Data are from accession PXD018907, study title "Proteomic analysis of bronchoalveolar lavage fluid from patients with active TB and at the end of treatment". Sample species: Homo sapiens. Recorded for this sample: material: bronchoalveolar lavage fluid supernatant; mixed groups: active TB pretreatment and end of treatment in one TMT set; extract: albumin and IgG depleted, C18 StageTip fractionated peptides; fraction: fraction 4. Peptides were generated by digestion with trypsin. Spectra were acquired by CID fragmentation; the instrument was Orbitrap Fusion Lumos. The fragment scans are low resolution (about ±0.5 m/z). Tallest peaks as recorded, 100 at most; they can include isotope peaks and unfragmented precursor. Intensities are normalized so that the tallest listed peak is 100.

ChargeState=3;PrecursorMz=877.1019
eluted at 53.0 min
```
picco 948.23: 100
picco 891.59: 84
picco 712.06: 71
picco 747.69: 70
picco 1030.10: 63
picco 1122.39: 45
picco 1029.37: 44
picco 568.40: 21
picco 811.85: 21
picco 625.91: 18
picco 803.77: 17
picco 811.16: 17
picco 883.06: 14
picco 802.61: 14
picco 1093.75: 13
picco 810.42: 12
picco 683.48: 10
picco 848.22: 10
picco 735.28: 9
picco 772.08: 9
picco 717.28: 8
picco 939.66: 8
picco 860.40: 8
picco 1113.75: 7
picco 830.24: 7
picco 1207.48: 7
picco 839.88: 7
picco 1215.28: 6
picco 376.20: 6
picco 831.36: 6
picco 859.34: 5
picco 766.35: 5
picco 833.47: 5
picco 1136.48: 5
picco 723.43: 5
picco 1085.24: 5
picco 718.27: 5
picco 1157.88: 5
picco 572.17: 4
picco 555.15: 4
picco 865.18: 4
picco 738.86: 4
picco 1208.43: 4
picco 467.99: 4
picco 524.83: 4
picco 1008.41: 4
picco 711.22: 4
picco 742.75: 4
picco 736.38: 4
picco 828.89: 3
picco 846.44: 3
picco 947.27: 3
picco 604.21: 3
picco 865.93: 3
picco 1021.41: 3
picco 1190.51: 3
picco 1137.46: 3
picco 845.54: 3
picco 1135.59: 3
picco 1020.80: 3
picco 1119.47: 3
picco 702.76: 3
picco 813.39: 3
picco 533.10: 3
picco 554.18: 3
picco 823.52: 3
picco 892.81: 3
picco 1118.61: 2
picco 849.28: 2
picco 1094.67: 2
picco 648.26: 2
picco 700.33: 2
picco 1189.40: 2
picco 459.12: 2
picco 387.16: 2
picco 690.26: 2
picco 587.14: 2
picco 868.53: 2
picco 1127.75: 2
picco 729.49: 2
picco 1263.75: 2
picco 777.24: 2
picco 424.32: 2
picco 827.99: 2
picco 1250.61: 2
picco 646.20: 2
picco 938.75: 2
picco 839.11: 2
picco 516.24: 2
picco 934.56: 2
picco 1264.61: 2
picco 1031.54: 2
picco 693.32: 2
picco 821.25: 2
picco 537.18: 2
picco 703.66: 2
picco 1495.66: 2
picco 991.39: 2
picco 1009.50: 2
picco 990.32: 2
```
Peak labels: 376.20 (y1), 934.56 (y4), 1135.59 (y6), 568.40 (y6^2), 625.91 (y7^2), 683.48 (y8^2), 712.06 (y9^2), 811.85 (y11^2), 891.59 (y12^2), 948.23 (y13^2), 1029.37 (y14^2), 1093.75 (y15^2), 1122.39 (y16^2), 772.08 (y17^3), 1215.28 (y18^2), 810.42 (y18^3), 387.16 (b4), 572.17 (b6), 735.28 (b7), 1008.41 (b9), 1136.48 (b10), 1207.48 (b11), 802.61 (y11-H2O^2), 717.28 (b7-H2O), 747.69 (y10^2 or b14^2), 848.22 (b8 or b16^2), 883.06 (b17-H2O^2 or y12-NH3^2), 736.38 (b7 M+1), 1009.50 (b9 M+1), 1137.46 (b10 M+1), 1208.43 (b11 M+1)
Interpretation: LSDAGQYLC(+57.02)QAGDDSNSNK(+229.16)K(+229.16)
Probability correct: 99%
Modifications: carbamidomethylation on C9, a TMT 6/10/11-plex tag on K19 and a TMT 6/10/11-plex tag on K20
Elemental formula: C103[13C]8H179N29[15N]2O40S
Intensity explained: 67%
Protein match: Polymeric immunoglobulin receptor (PIGR, P01833)
Residues whose order the peaks leave open: L1-S2, S15-N16, S17-K19